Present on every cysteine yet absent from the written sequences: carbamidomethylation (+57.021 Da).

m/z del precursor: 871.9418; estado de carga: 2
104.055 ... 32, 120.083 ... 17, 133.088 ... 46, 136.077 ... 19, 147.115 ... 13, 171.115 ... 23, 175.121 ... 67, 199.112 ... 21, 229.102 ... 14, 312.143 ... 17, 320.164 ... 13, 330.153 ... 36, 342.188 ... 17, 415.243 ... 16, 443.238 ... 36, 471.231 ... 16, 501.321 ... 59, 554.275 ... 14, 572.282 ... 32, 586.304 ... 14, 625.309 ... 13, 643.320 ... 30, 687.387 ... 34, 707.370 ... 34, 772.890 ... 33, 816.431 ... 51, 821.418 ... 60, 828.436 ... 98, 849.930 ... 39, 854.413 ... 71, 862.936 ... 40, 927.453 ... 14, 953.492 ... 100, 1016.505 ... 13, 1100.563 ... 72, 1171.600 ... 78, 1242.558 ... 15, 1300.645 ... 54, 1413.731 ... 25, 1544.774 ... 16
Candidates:
1. TPMLEAFHEADNVLR, probability 99%
Molecular formula: C76H119N21O24S | Calculated monoisotopic mass: 1741.8458 Da | Error: +13.4 ppm | Share of listed intensity explained: 78% | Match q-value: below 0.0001
Fragment matches: immonium M (104.055), immonium F (120.083), a2 (171.115), y1 (175.121), b2 (199.112), internal PM (229.102), b3-H2O (312.143), b3 (330.153), internal PML (342.188), a4 (415.243), b4 (443.238), internal PMLE (471.231), y4 (501.321), b5-H2O (554.275), b5 (572.282), y10(2+) (586.304), b6-H2O (625.309), b6 (643.320), y6 (687.387), y12(2+) (707.370), y13(2+) (772.890), y7 (816.431), y14(2+) (821.418), precursor-H2O(2+) (862.936), b8 (927.453), y8 (953.492), y9 (1100.563), y10 (1171.600), b11 (1242.558), y11 (1300.645), y12 (1413.731), y13 (1544.774)

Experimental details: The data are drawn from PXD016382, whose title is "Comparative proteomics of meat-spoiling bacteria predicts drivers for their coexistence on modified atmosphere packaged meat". The sample: material: bacterial cells; medium: meat simulation medium; time: exponential growth phase. Digestion of the proteins employed trypsin. Mass spectrometer: Q Exactive HF-X. Fragmentation method: HCD.